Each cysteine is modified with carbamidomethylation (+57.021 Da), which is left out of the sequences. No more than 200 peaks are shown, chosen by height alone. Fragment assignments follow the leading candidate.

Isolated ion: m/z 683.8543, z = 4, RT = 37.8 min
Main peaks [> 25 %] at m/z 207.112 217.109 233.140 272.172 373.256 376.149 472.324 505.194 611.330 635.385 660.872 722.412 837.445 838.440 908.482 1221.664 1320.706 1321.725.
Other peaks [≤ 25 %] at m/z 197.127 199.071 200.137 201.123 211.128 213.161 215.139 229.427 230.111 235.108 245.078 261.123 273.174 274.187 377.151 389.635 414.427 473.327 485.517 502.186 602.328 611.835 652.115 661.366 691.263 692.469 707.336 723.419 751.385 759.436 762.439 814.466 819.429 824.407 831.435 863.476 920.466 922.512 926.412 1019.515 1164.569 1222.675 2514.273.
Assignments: 274.19 [y2] | 373.26 [y3] | 472.32 [y4] | 635.39 [y5] | 722.41 [y6] | 837.45 [y7] | 908.48 [y8] | 922.51 [b8] | 1221.66 [b11] | 611.33 [b11++] | 660.87 [b12++] | 819.43 [y7-H2O] | 1019.52 [y9-H2O] | 602.33 [b11-H2O++] | 197.13 [VP internal] | 245.08 [DE internal] | 261.12 [PY internal] | 376.15 [PYD internal] | 505.19 [PYDE internal] | 377.15 [PYD internal 13C] | 473.33 [y4 13C] | 611.84 [b11++ 13C] | 723.42 [y6 13C] | 1222.68 [b11 13C]
Leading candidate: KPAHLFLDELGVPYDEADSYVVVR
How sure: 90%
Mods: none
Matched intensity: 52%
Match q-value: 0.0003
Source protein: Thiamine thiazole synthase, chloroplastic (THI1, A0A804I3A6)
Measured neutral mass: 2731.388 Da
Stretches of unproven order: K1-D8, E9-G11, P13-E16, V23-R24

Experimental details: Taxon: Musa AAB Group. Conditions of this sample: material: fruit pulp; extract: phenol extraction, ammonium acetate precipitation, tryptic digest. Cleavage enzyme: trypsin. Tandem mass spectra were obtained on Q Exactive.